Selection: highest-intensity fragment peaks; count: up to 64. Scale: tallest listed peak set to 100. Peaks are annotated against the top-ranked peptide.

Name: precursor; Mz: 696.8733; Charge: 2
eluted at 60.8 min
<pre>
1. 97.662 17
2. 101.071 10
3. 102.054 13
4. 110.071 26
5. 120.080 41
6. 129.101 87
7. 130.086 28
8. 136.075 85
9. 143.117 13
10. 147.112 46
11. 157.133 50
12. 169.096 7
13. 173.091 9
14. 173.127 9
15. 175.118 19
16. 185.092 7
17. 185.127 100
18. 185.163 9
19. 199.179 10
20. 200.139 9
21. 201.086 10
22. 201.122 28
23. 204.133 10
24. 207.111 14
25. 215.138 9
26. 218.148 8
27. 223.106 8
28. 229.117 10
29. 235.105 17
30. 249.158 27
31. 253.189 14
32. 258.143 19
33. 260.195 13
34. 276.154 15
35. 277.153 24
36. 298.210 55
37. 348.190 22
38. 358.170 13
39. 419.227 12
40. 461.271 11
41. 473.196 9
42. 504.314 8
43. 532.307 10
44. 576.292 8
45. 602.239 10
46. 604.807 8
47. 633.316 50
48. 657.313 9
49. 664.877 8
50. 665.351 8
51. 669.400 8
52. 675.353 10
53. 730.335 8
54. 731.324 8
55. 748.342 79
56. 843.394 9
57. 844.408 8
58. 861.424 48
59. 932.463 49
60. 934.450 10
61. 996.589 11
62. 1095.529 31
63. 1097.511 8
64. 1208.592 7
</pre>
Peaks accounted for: 147.11 (y1 +K), 276.15 (y2 +E), 576.29 (y5 +GKD), 633.32 (y6 +G), 748.34 (y7 +N(deam)), 861.42 (y8 +I), 932.46 (y9 +A), 1095.53 (y10 +Y), 604.81 (y11 2+ +L), 185.13 (b2 +AL), 298.21 (b3 +L), 461.27 (b4 +Y), 532.31 (b5 +A), 129.10 (y1-H2O), 130.09 (y1-NH3), 258.14 (y2-H2O), 730.34 (y7-H2O), 157.13 (a2), 504.31 (a5), 201.12 (int IN(deam)-CO), 207.11 (int YA-CO), 229.12 (int IN(deam)), 235.11 (int YA), 249.16 (int LY-CO), 277.15 (int LY), 348.19 (int LYA), 358.17 (int N(deam)GGK), 102.05 (Imm-E), 136.08 (Imm-Y)
Best match: ALLYAIN(deam)GGKDEK
Certainty: 99%
Modified residues: deamidation on N7; Formula: C62H101N15O21; Theoretical neutral mass: 1391.7296 Da; Share of listed intensity explained: 71%; Neutral mass: 1391.732 Da; Order not fixed by the main ion series: A1-L2, G9-D11

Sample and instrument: Peptides were produced with trypsin as the protease. Run on Q Exactive Plus, fragmented with HCD.